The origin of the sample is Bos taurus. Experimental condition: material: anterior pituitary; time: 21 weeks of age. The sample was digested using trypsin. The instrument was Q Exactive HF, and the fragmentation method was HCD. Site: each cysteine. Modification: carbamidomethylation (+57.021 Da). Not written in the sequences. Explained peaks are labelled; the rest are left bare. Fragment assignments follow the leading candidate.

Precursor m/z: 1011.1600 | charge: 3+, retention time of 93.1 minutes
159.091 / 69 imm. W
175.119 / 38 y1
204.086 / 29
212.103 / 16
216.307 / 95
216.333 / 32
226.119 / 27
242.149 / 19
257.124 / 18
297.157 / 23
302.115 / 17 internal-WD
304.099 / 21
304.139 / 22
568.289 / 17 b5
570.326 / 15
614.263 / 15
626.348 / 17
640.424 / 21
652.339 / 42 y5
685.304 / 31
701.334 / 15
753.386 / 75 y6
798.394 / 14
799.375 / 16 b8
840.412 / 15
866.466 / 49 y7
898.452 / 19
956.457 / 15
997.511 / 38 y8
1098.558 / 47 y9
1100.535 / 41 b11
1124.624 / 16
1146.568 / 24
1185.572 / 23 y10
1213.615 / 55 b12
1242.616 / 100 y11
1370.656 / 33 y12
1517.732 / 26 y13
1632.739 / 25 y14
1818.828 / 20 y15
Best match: PYHGIGSSSTLLWDFQGSTMLTSQYVR
P(correct): 0.99
Modifications: none
Formula: C136H203N35O42S
Precursor mass error: +1.2 ppm
Explained intensity: 59%
Backbone bonds with an ion: 15 of 26
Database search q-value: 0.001
Protein: LMAN2 protein (LMAN2, A6QP36)
Observed mass: 3030.458 Da